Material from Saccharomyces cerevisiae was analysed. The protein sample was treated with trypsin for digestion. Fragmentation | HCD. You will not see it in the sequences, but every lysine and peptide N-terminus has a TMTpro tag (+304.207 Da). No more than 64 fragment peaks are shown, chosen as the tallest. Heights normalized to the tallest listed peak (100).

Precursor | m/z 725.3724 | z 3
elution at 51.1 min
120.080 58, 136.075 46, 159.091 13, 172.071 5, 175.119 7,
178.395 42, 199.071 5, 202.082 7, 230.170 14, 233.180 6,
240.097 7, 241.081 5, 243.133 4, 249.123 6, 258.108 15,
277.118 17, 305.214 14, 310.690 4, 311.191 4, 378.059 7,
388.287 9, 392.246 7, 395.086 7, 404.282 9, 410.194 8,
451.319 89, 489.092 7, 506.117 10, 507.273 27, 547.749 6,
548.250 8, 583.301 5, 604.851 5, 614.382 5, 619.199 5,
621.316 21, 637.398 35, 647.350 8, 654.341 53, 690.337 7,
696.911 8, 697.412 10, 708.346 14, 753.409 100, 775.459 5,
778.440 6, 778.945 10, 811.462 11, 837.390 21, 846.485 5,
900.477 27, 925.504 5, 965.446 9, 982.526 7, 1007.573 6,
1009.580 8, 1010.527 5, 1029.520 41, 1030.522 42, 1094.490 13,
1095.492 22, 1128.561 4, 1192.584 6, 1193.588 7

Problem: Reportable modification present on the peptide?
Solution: Modifications to report: none.

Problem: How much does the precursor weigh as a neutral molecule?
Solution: By the relation M = (m/z − 1.00728) × 3, M is 2173.095 Da.

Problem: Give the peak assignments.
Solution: b4 753.409, y1 451.319, immonium F 120.080, b3 654.341, immonium Y 136.075, b6+i 1030.522, b6 1029.520, y2 637.398, b5 900.477, b2 507.273, FE internal 277.118, intact tag 305.214, immonium W 159.091, y4 811.462, y6 982.526, b7+i 1193.588, NS internal 202.082, b1 392.246, b7 1192.584, FE-CO internal 249.123, y5 925.504, GN internal 172.071, y7-NH3 1128.561, y2-NH3^2 310.690

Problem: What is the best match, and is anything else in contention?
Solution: SDFVFEYGNSSWK
ID confidence: very strong, 99%

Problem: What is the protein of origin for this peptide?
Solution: Protein DSS4 (DSS4, P32601), residues 82 to 94.

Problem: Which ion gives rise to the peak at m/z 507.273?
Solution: For m/z 507.273, the assignment is b2: the first 2 residues (SD), charge 1+.